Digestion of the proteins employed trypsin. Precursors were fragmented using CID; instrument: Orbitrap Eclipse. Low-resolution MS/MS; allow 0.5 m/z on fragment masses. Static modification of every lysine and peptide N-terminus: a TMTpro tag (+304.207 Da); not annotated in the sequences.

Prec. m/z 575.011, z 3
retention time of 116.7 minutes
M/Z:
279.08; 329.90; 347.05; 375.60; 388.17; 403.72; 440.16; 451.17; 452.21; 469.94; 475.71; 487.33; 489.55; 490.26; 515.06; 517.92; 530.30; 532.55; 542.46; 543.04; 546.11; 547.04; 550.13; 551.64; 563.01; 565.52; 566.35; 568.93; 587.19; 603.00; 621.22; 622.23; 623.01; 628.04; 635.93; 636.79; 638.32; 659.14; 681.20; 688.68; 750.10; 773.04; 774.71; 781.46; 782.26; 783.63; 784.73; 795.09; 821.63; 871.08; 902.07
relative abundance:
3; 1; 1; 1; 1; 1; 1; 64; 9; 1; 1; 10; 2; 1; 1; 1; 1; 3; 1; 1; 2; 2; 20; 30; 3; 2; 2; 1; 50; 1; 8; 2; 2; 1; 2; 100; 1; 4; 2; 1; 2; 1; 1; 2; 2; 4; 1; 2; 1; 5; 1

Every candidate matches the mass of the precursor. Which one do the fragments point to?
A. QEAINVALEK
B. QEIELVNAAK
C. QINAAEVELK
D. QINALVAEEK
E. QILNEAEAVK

E - QILNEAEAVK. Compare the matched b and y ions: 4 for A, 2 for B, 4 for C, 4 for D and 12 for E.

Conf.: secure
Labelled peaks:
451.17,y1
550.13,y2
621.22,y3
532.55,y7^2
659.14,b3
487.33,b6^2
551.64,b7^2
587.19,b8^2
636.79,b9^2
452.21,y1+i
622.23,y3+i